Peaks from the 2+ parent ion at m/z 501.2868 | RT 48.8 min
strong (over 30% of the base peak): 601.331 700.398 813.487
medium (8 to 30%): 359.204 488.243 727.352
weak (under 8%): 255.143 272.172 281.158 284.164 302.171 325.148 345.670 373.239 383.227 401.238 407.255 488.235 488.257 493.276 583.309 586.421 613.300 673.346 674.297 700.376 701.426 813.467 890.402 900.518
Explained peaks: 272.172 = y2, 359.204 = y3, 488.243 = y4, 601.331 = y5, 700.398 = y6, 813.487 = y7, 900.518 = y8, 302.171 = b3, 401.238 = b4, 255.143 = y2-NH3, 284.164 = b3-H2O, 383.227 = b4-H2O
Proposed sequence: TSLVLESPR
Confidence in the match: very high
Modifications: none
Precursor error: +3.7 ppm
Intensity explained: 81%
Bonds covered: 7 of 8
Stretches of unproven order: P8-R9

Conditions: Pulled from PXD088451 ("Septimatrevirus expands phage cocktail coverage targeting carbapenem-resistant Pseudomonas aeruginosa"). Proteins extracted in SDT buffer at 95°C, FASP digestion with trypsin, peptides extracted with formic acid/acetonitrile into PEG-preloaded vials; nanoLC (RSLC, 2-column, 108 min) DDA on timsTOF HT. Digested with trypsin. The mass spectrometer was timsTOF HT.